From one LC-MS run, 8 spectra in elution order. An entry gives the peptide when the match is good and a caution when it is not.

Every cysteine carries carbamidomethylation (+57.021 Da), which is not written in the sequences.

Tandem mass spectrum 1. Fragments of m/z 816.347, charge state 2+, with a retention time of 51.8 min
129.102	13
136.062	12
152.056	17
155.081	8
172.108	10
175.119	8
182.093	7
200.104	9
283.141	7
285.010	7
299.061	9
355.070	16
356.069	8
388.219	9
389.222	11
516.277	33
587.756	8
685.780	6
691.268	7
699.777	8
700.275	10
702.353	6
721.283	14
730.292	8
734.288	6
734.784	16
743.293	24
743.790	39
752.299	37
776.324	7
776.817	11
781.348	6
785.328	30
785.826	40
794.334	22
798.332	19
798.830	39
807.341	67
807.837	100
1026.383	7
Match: QAEETYENIPGQSK, carrying a calcium ion in place of two protons (+37.947 Da) at an undetermined site
Confidence: speculative, 30%
Annotated peaks: 516.277: y5 | 587.756: y10++ | 200.104: b2 | 129.102: y1-H2O | 743.790: y13-NH3++ | 182.093: b2-H2O | 172.108: a2 | 807.341: precursor-H2O++ | 807.837: precursor-NH3++ | 283.141: int(PGQ)

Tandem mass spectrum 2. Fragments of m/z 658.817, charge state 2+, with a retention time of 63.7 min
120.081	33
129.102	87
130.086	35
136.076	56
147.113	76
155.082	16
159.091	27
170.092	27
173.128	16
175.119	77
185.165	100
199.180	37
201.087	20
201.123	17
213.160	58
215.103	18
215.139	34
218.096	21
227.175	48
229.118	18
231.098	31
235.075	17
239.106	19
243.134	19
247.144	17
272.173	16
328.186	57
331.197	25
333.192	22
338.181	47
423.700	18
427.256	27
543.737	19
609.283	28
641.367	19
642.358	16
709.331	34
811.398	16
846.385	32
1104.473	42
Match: VLEEHGEW(+3.99)WK
Confidence: good, 85%
Formula: C61H85N15O18
Annotated peaks: 147.113: y1 | 333.192: y2 | 709.331: y5 | 846.385: y6 | 423.700: y6++ | 1104.473: y8 | 609.283: y9++ | 213.160: b2 | 129.102: y1-H2O | 130.086: y1-NH3 | 543.737: y8-H2O++ | 185.165: a2 | 159.091: W immonium

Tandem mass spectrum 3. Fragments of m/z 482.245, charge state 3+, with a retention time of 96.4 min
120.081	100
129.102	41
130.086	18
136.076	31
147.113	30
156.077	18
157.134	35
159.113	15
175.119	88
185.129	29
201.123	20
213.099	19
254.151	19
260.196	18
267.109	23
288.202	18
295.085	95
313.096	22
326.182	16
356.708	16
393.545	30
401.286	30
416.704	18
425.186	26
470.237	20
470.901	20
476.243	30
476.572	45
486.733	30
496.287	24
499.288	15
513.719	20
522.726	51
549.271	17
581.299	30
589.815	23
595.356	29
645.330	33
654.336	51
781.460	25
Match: HENIIGINDIIR with a calcium ion in place of two protons (+37.947 Da); the site is not settled
Confidence: good, 90%
Annotated peaks: 175.119: y1 | 288.202: y2 | 401.286: y3 | 589.815: y10++ | 393.545: y10+++ | 654.336: y11++ | 267.109: b2 | 522.726: b9++ | 581.299: y10-NH3++ | 645.330: y11-H2O++ | 513.719: b9-H2O++ | 476.572: precursor-NH3+++

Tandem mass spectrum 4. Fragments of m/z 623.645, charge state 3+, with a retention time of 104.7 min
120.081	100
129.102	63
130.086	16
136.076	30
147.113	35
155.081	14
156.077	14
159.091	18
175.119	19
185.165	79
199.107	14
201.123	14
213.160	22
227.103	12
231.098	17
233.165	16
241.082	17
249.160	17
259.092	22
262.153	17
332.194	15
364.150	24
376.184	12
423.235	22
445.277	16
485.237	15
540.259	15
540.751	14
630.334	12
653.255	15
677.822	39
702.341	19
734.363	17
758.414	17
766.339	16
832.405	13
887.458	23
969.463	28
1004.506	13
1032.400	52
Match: HPNIVSLQDVLM(+15.99)Q(+0.98)DSR
Confidence: tentative, 55%
Annotated peaks: 175.119: y1 | 262.153: y2 | 653.255: y5 | 766.339: y6 | 1004.506: b9 | 702.341: y6-CH4SO | 630.334: b6-H2O

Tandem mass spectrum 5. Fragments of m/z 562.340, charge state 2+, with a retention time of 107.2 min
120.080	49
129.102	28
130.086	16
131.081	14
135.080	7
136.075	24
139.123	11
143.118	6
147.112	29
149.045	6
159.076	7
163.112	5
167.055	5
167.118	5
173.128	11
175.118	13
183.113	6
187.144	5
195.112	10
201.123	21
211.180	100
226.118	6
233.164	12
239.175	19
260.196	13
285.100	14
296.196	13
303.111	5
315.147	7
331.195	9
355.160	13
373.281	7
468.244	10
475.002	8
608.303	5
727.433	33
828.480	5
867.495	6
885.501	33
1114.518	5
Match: (+26.02)-LVGTPGAELLK
Confidence: good, 85%
Annotated peaks: 147.112: y1 | 260.196: y2 | 373.281: y3 | 727.433: y7 | 828.480: y8 | 885.501: y9 | 239.175: b2 | 296.196: b3 | 129.102: y1-H2O | 130.086: y1-NH3 | 867.495: y9-H2O | 211.180: a2 | 131.081: int(GT-CO) | 159.076: int(GT) | 226.118: int(PGA) | 355.160: int(PGAE) | 468.244: int(PGAEL)

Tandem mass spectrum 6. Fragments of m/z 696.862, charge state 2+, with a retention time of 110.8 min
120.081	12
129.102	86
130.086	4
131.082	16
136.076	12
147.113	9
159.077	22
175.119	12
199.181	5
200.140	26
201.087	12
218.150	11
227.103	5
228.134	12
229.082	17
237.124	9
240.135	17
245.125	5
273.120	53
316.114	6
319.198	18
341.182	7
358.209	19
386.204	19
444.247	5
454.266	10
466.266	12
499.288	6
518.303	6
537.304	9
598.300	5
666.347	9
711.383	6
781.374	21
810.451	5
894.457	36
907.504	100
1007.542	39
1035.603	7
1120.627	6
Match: (+42.01)-DAEKPVLFFER
Confidence: fair, 65%
Annotated peaks: 175.119: y1 | 598.300: y4 | 711.383: y5 | 810.451: y6 | 907.504: y7 | 1035.603: y8 | 518.303: y8++ | 229.082: b2 | 201.087: a2 | 454.266: int(EKPV) | 120.081: F immonium

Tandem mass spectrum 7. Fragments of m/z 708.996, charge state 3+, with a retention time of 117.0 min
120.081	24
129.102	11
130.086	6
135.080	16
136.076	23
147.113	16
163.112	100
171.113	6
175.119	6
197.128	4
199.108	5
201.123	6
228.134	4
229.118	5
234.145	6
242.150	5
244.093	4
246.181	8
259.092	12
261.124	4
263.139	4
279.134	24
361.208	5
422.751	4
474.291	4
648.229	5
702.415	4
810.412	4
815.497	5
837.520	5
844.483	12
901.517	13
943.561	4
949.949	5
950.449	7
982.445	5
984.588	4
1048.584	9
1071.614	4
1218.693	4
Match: DQM(+15.99)QQ(+0.98)QLNDYEQLLDVK
Confidence: tentative, 45%
Close rivals: DQM(+15.99)Q(+0.98)QQLNDYEQLLDVK - speculative, 35%
Same sequence; the site is what is uncertain.
Annotated peaks, assuming the first: 147.113: y1 | 246.181: y2 | 361.208: y3 | 474.291: y4 | 844.483: y7 | 244.093: b2 | 648.229: b5 | 129.102: y1-H2O | 130.086: y1-NH3 | 136.076: Y immonium

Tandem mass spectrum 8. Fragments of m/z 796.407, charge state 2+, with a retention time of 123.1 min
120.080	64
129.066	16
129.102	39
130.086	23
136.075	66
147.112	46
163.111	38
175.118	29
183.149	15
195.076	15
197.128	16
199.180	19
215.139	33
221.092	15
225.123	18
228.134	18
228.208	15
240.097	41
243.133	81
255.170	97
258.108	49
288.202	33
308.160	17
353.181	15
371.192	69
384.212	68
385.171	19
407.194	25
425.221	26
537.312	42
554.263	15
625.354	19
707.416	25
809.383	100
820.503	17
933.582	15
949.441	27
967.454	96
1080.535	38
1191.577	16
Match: (+42.01)-VIEQLGTPSAEFMK
Confidence: good, 85%
Formula: C71H114N16O23S
Annotated peaks: 147.112: y1 | 425.221: y3 | 554.263: y4 | 809.383: y7 | 967.454: y9 | 1080.535: y10 | 255.170: b2 | 384.212: b3 | 625.354: b5 | 129.102: y1-H2O | 130.086: y1-NH3 | 949.441: y9-H2O | 1191.577: y11-NH3 | 215.139: int(IE-CO) | 225.123: int(IE-H2O) | 240.097: int(EQ-H2O) | 243.133: int(IE) | 258.108: int(EQ) | 353.181: int(IEQ-H2O) | 371.192: int(IEQ) | 385.171: int(PSAE) | 120.080: F immonium

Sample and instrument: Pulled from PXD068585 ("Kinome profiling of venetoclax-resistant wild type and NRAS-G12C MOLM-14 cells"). The material is from Homo sapiens. The sample: strain: MOLM-14; material: cells; genotype: NRAS G12C; extract: multiplexed kinase inhibitor bead enrichment. The protein sample was treated with trypsin for digestion. Precursors were fragmented using HCD; instrument: Q Exactive HF.